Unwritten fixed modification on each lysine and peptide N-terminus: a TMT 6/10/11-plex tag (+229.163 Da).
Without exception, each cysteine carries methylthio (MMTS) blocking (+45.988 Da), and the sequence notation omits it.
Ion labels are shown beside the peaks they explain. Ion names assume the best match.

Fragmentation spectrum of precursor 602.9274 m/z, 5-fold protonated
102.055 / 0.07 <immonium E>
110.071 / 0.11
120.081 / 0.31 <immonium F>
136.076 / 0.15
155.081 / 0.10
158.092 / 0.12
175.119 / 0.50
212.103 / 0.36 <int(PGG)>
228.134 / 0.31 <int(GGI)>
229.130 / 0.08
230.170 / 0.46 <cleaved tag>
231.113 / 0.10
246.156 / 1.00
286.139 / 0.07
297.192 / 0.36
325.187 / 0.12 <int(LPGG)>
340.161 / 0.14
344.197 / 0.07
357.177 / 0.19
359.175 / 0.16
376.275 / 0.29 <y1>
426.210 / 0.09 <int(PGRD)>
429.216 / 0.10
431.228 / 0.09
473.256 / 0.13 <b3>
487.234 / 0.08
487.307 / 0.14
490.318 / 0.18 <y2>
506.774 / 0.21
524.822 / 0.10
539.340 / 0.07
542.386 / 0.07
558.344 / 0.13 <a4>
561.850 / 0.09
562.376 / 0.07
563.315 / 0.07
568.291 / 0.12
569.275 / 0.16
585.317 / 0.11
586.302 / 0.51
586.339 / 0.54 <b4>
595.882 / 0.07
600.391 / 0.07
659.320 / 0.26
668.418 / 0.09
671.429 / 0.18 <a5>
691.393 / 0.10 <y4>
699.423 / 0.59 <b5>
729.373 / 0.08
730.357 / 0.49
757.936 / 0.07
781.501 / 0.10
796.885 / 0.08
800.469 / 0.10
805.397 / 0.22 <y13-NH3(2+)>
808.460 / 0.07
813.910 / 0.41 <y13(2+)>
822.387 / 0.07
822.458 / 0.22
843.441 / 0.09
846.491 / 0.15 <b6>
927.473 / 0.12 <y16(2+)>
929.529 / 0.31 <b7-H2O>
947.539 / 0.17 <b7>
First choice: GEGILFTLPGGIPGRDPNANNSNNK, probability 0.90
Monoisotopic mass: 3009.6038 Da | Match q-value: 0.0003 | Order taken from the database: G1-G3, L8-P9, G10-I12, P13-N21, S22-N23

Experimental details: Origin (species): Mus musculus. Sample details: strain: C57BL/6J; material: quadriceps muscle; extract: TiO2 phosphopeptide enrichment (acetyl-lysine flow-through); sex: female; mixed groups: young, aged, aged + Corylin, pooled reference. Proteins were subjected to digestion with trypsin. MS/MS acquired on Orbitrap Fusion Lumos.